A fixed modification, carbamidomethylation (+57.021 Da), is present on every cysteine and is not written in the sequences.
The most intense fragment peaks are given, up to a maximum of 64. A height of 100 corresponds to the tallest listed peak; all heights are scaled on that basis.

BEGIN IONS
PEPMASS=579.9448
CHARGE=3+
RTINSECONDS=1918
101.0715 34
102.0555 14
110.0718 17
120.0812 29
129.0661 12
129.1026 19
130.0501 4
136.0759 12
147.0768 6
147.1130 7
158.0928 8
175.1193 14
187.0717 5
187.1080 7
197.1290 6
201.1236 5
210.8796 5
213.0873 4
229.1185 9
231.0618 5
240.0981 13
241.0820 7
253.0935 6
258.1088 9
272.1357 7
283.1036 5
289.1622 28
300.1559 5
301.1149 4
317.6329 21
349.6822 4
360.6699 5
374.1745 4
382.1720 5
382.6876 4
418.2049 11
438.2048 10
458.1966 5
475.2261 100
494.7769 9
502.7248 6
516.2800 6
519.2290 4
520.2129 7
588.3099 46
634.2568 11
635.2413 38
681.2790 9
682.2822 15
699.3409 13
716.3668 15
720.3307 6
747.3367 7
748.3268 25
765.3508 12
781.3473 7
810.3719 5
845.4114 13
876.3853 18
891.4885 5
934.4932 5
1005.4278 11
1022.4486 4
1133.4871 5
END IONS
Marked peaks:
- 101.0715: a1
- 102.0555: immonium E
- 110.0718: immonium H
- 158.0928: a2
- 175.1193: y1
- 187.0717: internal GE
- 201.1236: internal DL-CO
- 229.1185: internal DL
- 240.0981: internal QE-H2O
- 253.0935: internal HD
- 258.1088: internal QE
- 272.1357: y3-NH3
- 283.1036: b3-H2O
- 289.1622: y3
- 300.1559: internal LGE
- 301.1149: b3
- 317.6329: b6-H2O^2
- 349.6822: y7-H2O^2
- 374.1745: b7-H2O^2
- 382.1720: b4-H2O
- 418.2049: y4
- 438.2048: b8-H2O^2
- 458.1966: y5-NH3
- 475.2261: y5
- 502.7248: b9-H2O^2
- 519.2290: b5-H2O
- 520.2129: b5-NH3
- 588.3099: y6
- 634.2568: b6-H2O
- 635.2413: b6-NH3
- 699.3409: y7-NH3
- 716.3668: y7
- 747.3367: b7-H2O
- 748.3268: b7-NH3
- 765.3508: b7
- 845.4114: y8
- 876.3853: b8-NH3
- 1005.4278: b9-NH3
- 1022.4486: b9
- 1133.4871: b10-NH3
Best match: QGDVHDLQEQLGEGGR [99%]
Bond coverage: 9 of 15 | From protein: Myosin heavy chain, striated muscle-like isoform X1 (LOC116299520, A0A6P8IE54) | Residues: 1496-1511 | Neutral mass: 1736.813 Da

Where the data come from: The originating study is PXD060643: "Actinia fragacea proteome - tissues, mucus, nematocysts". The sample comes from Actinia fragacea. Recorded for this sample: extract: SDT buffer protein extract, trypsin digest. The protease here was trypsin. Instrument: Q Exactive HF; fragmentation: HCD.